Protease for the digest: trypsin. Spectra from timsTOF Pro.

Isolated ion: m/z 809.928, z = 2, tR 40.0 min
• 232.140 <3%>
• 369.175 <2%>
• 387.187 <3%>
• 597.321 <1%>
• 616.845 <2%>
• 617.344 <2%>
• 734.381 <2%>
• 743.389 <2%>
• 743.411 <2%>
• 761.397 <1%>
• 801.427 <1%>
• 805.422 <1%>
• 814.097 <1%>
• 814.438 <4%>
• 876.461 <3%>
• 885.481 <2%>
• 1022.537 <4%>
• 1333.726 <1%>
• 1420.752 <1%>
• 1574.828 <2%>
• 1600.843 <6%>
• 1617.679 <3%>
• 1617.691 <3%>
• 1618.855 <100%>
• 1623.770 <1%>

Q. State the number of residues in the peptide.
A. 16 residues in total.

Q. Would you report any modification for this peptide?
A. Negative.

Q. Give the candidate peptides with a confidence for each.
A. PTSTPIHAAPTVVDGR
Certainty: 99%
Other possibilities: none close

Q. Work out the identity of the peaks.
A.
prec: 1618.86
y8: 814.44
y10: 1022.54
y2: 232.14
b4: 387.19
b9: 876.46
y9: 885.48
b4-18: 369.18
y12^2+ isotope: 617.34
y12^2+: 616.85
y7: 743.41
b7: 734.38
y14: 1420.75
prec-17^2+: 801.43
b8: 805.42
y13: 1333.73
b6: 597.32
y15^2+: 761.40

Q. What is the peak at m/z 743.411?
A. m/z 743.411 is y7: the last 7 residues (PTVVDGR), charge 1+.

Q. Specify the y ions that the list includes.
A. y2, y7, y8, y9, y10, y12, y13, y14 and y15.